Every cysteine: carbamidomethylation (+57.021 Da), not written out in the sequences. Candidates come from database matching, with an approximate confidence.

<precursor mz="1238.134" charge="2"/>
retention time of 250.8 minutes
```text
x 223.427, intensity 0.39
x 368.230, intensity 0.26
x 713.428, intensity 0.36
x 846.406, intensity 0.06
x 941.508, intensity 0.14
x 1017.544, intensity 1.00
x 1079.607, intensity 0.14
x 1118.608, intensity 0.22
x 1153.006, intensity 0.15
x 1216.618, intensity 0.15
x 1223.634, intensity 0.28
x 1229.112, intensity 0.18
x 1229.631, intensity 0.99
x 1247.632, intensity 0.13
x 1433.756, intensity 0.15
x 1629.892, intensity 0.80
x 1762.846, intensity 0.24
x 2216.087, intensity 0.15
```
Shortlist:
1. SQPEFTRPVWEYLEGALSPLR | 90%
PTMs: none
Calculated mass: 2474.2594 Da
Share of listed intensity explained: 74%
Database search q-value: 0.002
Taxon: Pseudomonas putida
Observed mass: 2474.253 Da
Assignments:
| m/z | ion |
|---|---|
| 713.428 | y7 |
| 1118.608 | y10 |
| 1433.756 | y12 |
| 1629.892 | y14 |
| 1017.544 | y17++ |
| 846.406 | b7 |
| 1762.846 | b14 |
| 368.230 | y3-NH3 |
| 1229.112 | precursor-H2O++ |
| 1229.631 | precursor-NH3++ |

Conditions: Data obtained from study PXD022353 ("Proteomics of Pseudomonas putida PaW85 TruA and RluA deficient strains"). Organism of origin: Pseudomonas putida KT2440. Sample details: strain: PaW85 (KT2440 isogenic); material: whole cells; genotype: truA deletion; medium: M9 glucose + casamino acids; time: mid-log phase. Digestion protease: trypsin. MS/MS acquired on LTQ Orbitrap XL.